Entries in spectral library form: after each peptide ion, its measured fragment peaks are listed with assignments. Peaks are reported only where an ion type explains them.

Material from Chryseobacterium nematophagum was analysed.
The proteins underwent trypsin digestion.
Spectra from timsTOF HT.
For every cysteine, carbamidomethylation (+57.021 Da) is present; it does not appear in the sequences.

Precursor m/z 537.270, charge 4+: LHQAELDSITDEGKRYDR
  379.213|13 "b3"
  462.246|13 "y7 2+"
  579.289|38 "b5"
  626.824|24 "y10 2+"
  692.369|25 "b6"
  794.421|20 "y6"
  876.425|14 "b8-H2O"
  894.431|8 "b8"
  1038.489|36 "y8"
  1122.518|36 "y9-NH3"
  1139.546|100 "y9"
  1339.662|72 "y11"
  1437.682|20 "y12-NH3"
  1454.683|41 "y12"
Confidence in the match: 99%

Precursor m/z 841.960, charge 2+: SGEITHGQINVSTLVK
  274.104|14 "b3"
  460.315|10 "y4"
  470.227|22 "b5-H2O"
  488.232|26 "b5"
  519.257|25 "b10 2+"
  547.347|30 "y5"
  597.302|44 "a6"
  603.300|7 "b12-H2O 2+"
  603.797|8 "b12-NH3 2+"
  607.284|19 "b6-H2O"
  625.296|82 "b6"
  646.409|19 "y6"
  653.823|12 "b13-H2O 2+"
  682.314|34 "b7"
  710.367|20 "b14-H2O 2+"
  710.873|29 "b14-H2O 2+ isotope"
  719.367|14 "b14 2+"
  760.461|31 "y7"
  782.376|11 "a8"
  810.375|36 "b8"
  832.960|20 "prec-H2O 2+"
  833.448|31 "prec-NH3 2+"
  873.544|34 "y8"
  923.462|32 "b9"
  1001.597|13 "y9"
  1037.501|34 "b10"
  1058.624|90 "y10"
  1108.575|12 "a11"
  1119.559|18 "b11-NH3"
  1136.572|60 "b11"
  1195.688|100 "y11"
  1205.583|6 "b12-H2O"
  1223.604|9 "b12"
  1296.726|13 "y12"
  1306.641|13 "b13-H2O"
  1324.639|8 "b13"
  1409.819|46 "y13"
  1420.704|15 "b14-NH3"
  1437.730|11 "b14"
  1536.803|24 "b15"
Confidence in the match: 99%

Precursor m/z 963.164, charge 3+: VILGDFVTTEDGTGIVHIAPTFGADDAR
  326.243|6 "b3"
  361.186|2 "y3"
  383.262|2 "b4"
  498.291|10 "b5"
  617.362|4 "a6"
  645.362|14 "b6"
  685.348|4 "y13 2+"
  716.432|6 "a7"
  744.428|29 "b7"
  770.399|2 "y15 2+"
  845.471|3 "b8"
  949.443|7 "y9"
  1020.473|9 "y10"
  1133.552|3 "y11"
  1195.588|13 "y23 2+"
  1253.099|8 "y24 2+"
  1270.612|6 "y12"
  1697.857|6 "y17"
  1941.947|8 "y19"
  2042.984|22 "y20"
  2144.028|71 "y21"
  2243.096|37 "y22"
  2505.187|22 "y24"
  2509.270|5 "b25-H2O"
  2562.216|65 "y25"
  2657.290|4 "y26-H2O"
  2675.297|100 "y26"
  2788.391|6 "y27"
Confidence in the match: 99%